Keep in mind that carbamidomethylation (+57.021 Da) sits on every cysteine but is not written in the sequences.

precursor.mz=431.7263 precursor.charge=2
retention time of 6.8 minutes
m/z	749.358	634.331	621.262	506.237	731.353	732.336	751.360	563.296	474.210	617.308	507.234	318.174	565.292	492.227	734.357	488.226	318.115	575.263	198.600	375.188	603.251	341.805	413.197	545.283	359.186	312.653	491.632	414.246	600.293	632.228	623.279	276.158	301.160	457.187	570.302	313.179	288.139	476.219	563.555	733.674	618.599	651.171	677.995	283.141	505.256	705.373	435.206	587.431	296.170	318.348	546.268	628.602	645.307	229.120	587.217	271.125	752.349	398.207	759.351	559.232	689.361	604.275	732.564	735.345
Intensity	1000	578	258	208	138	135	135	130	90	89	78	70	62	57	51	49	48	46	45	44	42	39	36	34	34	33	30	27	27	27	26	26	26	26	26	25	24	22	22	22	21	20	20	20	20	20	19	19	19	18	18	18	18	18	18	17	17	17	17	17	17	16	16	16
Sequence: IDAMREK 0.90
PTMs: none
Molecular formula: C35H63N11O12S
Calculated monoisotopic mass: 861.4378 Da
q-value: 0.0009
Interpreted peaks:
229.120: b2
276.158: y2
318.115: DAM internal
359.186: AMR internal
375.188: y6^2
414.246: y3-18
474.210: DAMR internal
488.226: AMRE internal
545.283: y4-18
546.268: y4-17
563.296: y4
617.308: y5-17
634.331: y5
731.353: y6-18
732.336: y6-17
749.358: y6

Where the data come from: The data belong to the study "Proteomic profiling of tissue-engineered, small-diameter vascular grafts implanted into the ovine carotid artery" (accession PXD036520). The biological source of the sample is Ovis aries. Cleavage enzyme: trypsin. Measured on timsTOF Pro.